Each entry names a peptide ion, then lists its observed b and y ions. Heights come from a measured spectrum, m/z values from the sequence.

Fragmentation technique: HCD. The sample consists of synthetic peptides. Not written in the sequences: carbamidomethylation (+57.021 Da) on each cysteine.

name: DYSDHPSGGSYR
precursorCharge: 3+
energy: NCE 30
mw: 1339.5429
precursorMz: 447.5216
Mz: [175.119, 279.098, 338.182, 362.175, 425.214, 430.704, 482.236, 488.218, 531.734, 539.257, 613.265, 626.289, 723.342]
ab: [8, 6, 3, 21, 3, 25, 4, 8, 62, 14, 4, 19, 100]
annotation: ["y1", "b2", "y2", "y7++", "y3", "y8++", "y4", "y9++", "y10++", "y5", "y11++", "y6", "y7"]

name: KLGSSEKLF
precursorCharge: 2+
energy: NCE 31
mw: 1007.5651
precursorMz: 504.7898
Mz: [166.086, 242.186, 279.170, 407.265, 422.250, 473.272, 536.308, 602.314, 730.409, 767.393, 843.493, 880.477]
ab: [35, 24, 31, 14, 47, 6, 6, 100, 90, 55, 22, 31]
annotation: ["y1", "b2", "y2", "y3", "b8++", "b5", "y4", "b6", "b7", "y7", "b8", "y8"]

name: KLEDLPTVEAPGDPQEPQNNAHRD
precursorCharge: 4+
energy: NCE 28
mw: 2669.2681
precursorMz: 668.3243
Mz: [134.045, 290.146, 399.224, 427.205, 435.869, 448.758, 476.223, 486.256, 498.242, 513.279, 525.570, 548.798, 549.249, 599.340, 612.285, 653.300, 710.814, 726.328, 739.324, 767.356, 787.851, 797.440, 823.369, 848.065, 887.891, 896.509, 951.439, 1025.551, 1080.482, 1096.589, 1305.593]
ab: [2, 4, 3, 8, 3, 3, 5, 3, 4, 12, 46, 2, 7, 15, 3, 55, 5, 3, 9, 2, 100, 19, 18, 2, 10, 16, 16, 10, 3, 8, 2]
annotation: ["y1", "y2", "b7++", "y3", "y11+++", "b8++", "y8++", "b4", "y4", "b9++", "y14+++", "b10++", "y15+++", "b5", "y5", "y11++", "y12++", "y6", "y13++", "y21+++", "y14++", "b7", "y15++", "y23+++", "y16++", "b8", "y8", "b9", "y9", "b10", "y11"]

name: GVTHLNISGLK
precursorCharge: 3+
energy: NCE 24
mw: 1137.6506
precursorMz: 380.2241
Mz: [147.113, 157.097, 202.629, 258.145, 260.197, 317.218, 395.204, 404.250, 441.264, 491.788, 508.288, 517.334, 541.322, 622.331, 631.377, 735.415, 744.461]
ab: [12, 13, 2, 1, 3, 13, 2, 35, 25, 100, 3, 6, 1, 15, 11, 2, 29]
annotation: ["y1", "b2", "y4++", "b3", "y2", "y3", "b4", "y4", "y8++", "y9++", "b5", "y5", "y10++", "b6", "y6", "b7", "y7"]

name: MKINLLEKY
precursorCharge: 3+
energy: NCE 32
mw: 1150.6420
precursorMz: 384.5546
Mz: [182.081, 260.143, 276.655, 310.176, 373.227, 439.219, 487.270, 510.808, 552.303, 600.354, 665.387, 779.430]
ab: [21, 18, 4, 100, 21, 50, 29, 7, 32, 18, 4, 7]
annotation: ["y1", "b2", "y4++", "y2", "b3", "y3", "b4", "y8++", "y4", "b5", "y5", "y6"]

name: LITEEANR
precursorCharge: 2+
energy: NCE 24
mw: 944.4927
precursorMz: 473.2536
Mz: [227.175, 289.162, 328.223, 360.170, 360.199, 416.712, 489.242, 618.284, 719.332, 832.416]
ab: [25, 1, 3, 10, 4, 2, 10, 10, 100, 4]
annotation: ["b2", "y2", "b3", "y6++", "y3", "y7++", "y4", "y5", "y6", "y7"]

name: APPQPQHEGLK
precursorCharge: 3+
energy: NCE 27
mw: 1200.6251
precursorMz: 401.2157
Mz: [147.113, 169.097, 292.164, 317.218, 394.208, 404.719, 446.261, 468.749, 517.275, 565.801, 583.320, 711.378, 808.431, 936.490]
ab: [6, 23, 2, 6, 1, 14, 6, 2, 50, 17, 10, 3, 100, 1]
annotation: ["y1", "b2", "y5++", "y3", "b4", "y7++", "y4", "y8++", "y9++", "y10++", "y5", "y6", "y7", "y8"]

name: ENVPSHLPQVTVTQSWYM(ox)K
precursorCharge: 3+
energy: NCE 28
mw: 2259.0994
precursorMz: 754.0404
Mz: [147.113, 244.093, 294.148, 343.161, 457.212, 480.218, 501.754, 551.288, 601.812, 643.291, 730.323, 742.366, 777.389, 858.381, 959.429, 1002.500, 1009.014, 1058.498, 1101.569, 1159.545, 1483.725]
ab: [20, 50, 15, 15, 15, 15, 5, 15, 15, 20, 35, 20, 30, 20, 100, 20, 5, 25, 15, 25, 5]
annotation: ["y1", "b2", "y2", "b3", "y3", "y7++", "b9++", "b10++", "b11++", "y4", "y5", "y12++", "b7", "y6", "y7", "b9", "y17++", "y8", "b10", "y9", "y12"]

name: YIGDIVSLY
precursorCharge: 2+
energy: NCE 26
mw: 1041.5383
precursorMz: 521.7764
Mz: [182.081, 277.155, 295.165, 382.197, 449.203, 562.287, 661.356, 748.388, 861.472]
ab: [100, 10, 32, 5, 8, 11, 5, 13, 16]
annotation: ["y1", "b2", "y2", "y3", "b4", "b5", "b6", "b7", "b8"]

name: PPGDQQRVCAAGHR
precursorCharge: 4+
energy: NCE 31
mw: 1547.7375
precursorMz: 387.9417
Mz: [156.593, 175.119, 185.103, 220.622, 312.178, 336.156, 367.161, 369.199, 390.193, 439.728, 440.236, 463.741, 484.569, 511.274, 519.743, 527.770, 555.261, 591.799, 649.313, 671.304, 677.823, 770.373]
ab: [14, 37, 11, 6, 11, 3, 9, 66, 19, 25, 45, 7, 44, 14, 45, 18, 16, 27, 20, 8, 100, 4]
annotation: ["y2++", "y1", "y3++", "y4++", "y2", "y6++", "b4", "y3", "b7++", "b8++", "y4", "y8++", "y13+++", "y5", "b9++", "y9++", "b10++", "y10++", "y11++", "y6", "y12++", "y7"]

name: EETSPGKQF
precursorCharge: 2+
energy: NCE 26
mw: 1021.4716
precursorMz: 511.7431
Mz: [166.086, 259.092, 288.661, 294.145, 332.177, 360.140, 382.701, 422.240, 447.172, 479.261, 576.314, 663.346, 729.341, 764.394, 857.400, 893.436]
ab: [17, 19, 11, 5, 6, 4, 2, 2, 3, 7, 100, 22, 4, 25, 7, 2]
annotation: ["y1", "b2", "y5++", "y2", "y6++", "b3", "y7++", "y3", "b4", "y4", "y5", "y6", "b7", "y7", "b8", "y8"]

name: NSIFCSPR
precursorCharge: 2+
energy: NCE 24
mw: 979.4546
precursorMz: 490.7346
Mz: [202.082, 272.172, 315.166, 333.655, 359.204, 390.197, 433.713, 462.235, 519.234, 666.303, 779.387, 866.419]
ab: [25, 6, 23, 7, 11, 6, 2, 2, 27, 100, 37, 5]
annotation: ["b2", "y2", "b3", "y5++", "y3", "y6++", "y7++", "b4", "y4", "y5", "y6", "y7"]

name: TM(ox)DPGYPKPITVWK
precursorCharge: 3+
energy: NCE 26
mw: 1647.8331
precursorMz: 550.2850
Mz: [147.113, 249.090, 333.192, 364.117, 372.226, 484.800, 518.192, 594.842, 643.369, 681.255, 700.882, 743.445, 774.400, 968.593]
ab: [8, 16, 8, 15, 6, 10, 3, 5, 100, 16, 56, 29, 18, 13]
annotation: ["y1", "b2", "y2", "b3", "y6++", "y8++", "b5", "y10++", "y11++", "b6", "y12++", "y6", "y13++", "y8"]

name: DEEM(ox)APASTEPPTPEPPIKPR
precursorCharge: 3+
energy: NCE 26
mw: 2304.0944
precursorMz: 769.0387
Mz: [245.077, 272.172, 354.232, 374.119, 400.267, 467.279, 521.155, 566.330, 592.192, 610.404, 614.856, 679.377, 707.456, 760.282, 773.417, 808.936, 857.462, 892.981, 933.552, 966.498, 1031.020, 1034.599, 1077.404, 1131.652, 1228.705]
ab: [14, 3, 10, 11, 1, 10, 13, 2, 13, 1, 63, 3, 11, 2, 8, 5, 100, 31, 10, 15, 9, 1, 3, 5, 12]
annotation: ["b2", "y2", "y6++", "b3", "y3", "y8++", "b4", "y10++", "b5", "y5", "y11++", "y12++", "y6", "b7", "y14++", "y15++", "y16++", "y17++", "y8", "y18++", "y19++", "y9", "b10", "y10", "y11"]